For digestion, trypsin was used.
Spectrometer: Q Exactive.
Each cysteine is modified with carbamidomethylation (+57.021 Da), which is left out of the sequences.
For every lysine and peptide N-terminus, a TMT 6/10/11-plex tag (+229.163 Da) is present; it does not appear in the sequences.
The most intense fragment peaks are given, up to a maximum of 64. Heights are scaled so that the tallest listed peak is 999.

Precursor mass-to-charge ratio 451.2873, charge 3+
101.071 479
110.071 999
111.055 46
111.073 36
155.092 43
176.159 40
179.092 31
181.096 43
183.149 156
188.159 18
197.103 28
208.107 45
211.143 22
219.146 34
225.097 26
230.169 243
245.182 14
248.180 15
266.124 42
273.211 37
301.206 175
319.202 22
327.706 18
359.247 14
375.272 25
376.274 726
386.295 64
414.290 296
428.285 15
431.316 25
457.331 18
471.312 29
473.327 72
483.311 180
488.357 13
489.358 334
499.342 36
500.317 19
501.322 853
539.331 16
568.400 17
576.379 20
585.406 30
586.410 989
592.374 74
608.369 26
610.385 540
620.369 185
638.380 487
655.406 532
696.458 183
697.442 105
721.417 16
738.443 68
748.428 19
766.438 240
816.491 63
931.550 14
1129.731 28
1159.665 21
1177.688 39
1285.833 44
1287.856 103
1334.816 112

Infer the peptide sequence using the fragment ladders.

With m/z 451.2873 and charge 3+, the precursor has a neutral mass of 1350.840 Da.

y ladder as read from the C-terminus, with water plus a proton (19.018) as the base:
y1 376.274: +357.256 = K(+229.16)
y2 489.358: +113.084 = L/I
y3 586.410: +97.052 = P
Interval from the last y ion to the full peptide (MH+): 765.44 = an unassigned stretch

b ions, from the N-terminus, starting at a proton (1.007):
b1 301.206: +300.199 = A with the terminal +229.16
b2 414.290: +113.084 = L/I
b3 501.322: +87.032 = S
b4 638.380: +137.058 = H
b5 766.438: +128.058 = Q
Between the last b ion and the whole peptide (MH+ - H2O): 567.40 = an unassigned stretch

The spectrum is assigned to AISHQPIK, calculated mass 1350.839 Da. Caveat: nothing in these steps tells L from I.

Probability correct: 99%
Peaks accounted for: y_1 at 376.27 | y_2 at 489.36 | y_2 2+ at 245.18 | y_3 at 586.41 | b_1 at 301.21 | b_2 at 414.29 | b_3 at 501.32 | b_4 at 638.38 | b_5 at 766.44 | y_1-NH3 at 359.25 | y_3-H2O at 568.40 | y_4-H2O at 696.46 | y_4-NH3 at 697.44 | b_3-H2O at 483.31 | b_4-H2O at 620.37 | b_5-H2O at 748.43 | a_1 at 273.21 | a_2 at 386.30 | a_3 at 473.33 | a_4 at 610.39 | a_5 at 738.44 | int PI-CO at 183.15 | int SH-CO at 197.10 | int PI at 211.14 | int SH at 225.10 | int HQ at 266.12 | imm. Q at 101.07 | imm. H at 110.07 | cleaved tag at 230.17 | imm. H iso1 at 111.07